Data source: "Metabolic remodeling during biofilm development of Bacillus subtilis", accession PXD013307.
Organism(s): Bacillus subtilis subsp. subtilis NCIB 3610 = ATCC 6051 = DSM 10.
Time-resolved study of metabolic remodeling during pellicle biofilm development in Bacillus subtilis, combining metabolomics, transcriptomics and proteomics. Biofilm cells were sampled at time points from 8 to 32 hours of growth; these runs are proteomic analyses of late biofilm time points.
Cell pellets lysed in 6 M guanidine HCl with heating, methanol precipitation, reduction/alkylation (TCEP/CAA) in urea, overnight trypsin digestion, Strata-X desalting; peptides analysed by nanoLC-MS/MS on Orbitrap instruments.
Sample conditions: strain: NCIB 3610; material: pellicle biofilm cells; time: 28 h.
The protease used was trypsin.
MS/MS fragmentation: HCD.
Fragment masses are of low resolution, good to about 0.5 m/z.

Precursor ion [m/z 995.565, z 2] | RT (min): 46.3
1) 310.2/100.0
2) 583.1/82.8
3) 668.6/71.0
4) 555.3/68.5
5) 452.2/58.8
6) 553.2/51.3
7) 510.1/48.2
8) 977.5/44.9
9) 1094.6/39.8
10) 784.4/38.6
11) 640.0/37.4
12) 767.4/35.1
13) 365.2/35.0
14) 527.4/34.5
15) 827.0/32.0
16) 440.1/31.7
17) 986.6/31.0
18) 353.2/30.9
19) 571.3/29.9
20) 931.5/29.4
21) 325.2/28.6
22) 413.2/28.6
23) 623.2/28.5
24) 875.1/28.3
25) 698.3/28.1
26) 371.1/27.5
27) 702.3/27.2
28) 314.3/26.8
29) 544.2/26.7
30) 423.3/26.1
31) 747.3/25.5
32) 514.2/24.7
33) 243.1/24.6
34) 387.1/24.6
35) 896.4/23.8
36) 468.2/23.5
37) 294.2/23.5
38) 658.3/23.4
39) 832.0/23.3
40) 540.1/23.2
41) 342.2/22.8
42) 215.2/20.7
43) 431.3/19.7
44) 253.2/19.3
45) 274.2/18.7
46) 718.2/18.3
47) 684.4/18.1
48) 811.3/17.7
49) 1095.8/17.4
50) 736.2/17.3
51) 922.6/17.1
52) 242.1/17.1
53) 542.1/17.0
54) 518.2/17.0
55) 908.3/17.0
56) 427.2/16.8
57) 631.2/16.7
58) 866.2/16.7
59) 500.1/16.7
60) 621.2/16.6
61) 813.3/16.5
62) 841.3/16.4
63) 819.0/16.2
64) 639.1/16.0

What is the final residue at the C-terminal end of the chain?
Lysine, K.

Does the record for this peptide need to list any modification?
No modification to report.

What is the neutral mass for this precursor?
The m/z less the proton mass (1.00728), all multiplied by 2, is 1989.115 Da.

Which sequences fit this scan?
  KLEALLVEGERIESIYK (99%)

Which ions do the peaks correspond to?
310.2: y2, 423.3: y3, 510.1: y4, 639.1: y5, 908.3: y7, 1094.6: y9, 875.1: y15++, 931.5: y16++, 242.1: b2, 371.1: b3, 555.3: b5, 668.6: b6, 767.4: b7, 896.4: b8, 784.4: b14++, 353.2: b3-H2O, 527.4: a5, 922.6: b16++ or y16-H2O++, 986.6: precursor-H2O++

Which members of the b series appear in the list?
b2, b3, b5, b6, b7, b8 and b14.

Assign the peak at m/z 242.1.
The peak at m/z 242.1 is b2: the first 2 residues (KL), charge 1+.

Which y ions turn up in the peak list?
y2, y3, y4, y5, y7, y9, y15 and y16.